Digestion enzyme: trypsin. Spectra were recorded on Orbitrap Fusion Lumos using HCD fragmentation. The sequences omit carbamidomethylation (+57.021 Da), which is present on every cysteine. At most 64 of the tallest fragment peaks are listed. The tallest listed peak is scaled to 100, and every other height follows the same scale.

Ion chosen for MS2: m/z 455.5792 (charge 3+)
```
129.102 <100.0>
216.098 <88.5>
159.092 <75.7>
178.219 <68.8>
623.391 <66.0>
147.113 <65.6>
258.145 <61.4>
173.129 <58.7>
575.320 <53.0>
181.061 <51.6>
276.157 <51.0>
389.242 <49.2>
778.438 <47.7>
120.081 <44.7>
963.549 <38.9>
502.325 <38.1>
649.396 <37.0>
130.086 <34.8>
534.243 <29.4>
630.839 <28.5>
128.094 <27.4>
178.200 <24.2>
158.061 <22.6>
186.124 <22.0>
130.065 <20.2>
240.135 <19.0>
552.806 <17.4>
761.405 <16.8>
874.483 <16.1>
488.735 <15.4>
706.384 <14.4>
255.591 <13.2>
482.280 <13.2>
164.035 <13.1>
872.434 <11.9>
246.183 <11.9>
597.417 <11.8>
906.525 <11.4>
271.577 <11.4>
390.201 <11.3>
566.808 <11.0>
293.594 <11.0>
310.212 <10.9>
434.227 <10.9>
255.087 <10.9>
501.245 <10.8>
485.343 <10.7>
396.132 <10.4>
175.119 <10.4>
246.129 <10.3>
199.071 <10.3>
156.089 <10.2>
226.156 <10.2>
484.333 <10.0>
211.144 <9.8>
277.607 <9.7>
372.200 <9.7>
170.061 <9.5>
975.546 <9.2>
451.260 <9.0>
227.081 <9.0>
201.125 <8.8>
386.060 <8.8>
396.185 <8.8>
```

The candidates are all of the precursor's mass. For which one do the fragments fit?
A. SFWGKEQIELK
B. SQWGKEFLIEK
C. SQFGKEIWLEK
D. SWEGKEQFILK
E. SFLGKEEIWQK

Which one? B, SQWGKEFLIEK.

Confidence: 0.99
Peak labels:
129.102 y1-H2O+
216.098 b2+
159.092 imm(W)
147.113 y1+
258.145 y2-H2O+
575.320 y9++
276.157 y2+
389.242 y3+
778.438 y6+
120.081 imm(F)
963.549 y8+
502.325 y4+
649.396 y5+
130.086 y1-NH3+
630.839 y10-NH3++
186.124 internal GK
761.405 y6-NH3+
482.280 y8++
906.525 y7+
390.201 internal EFL
566.808 y9-NH3++
501.245 internal WGKE
199.071 b2-NH3+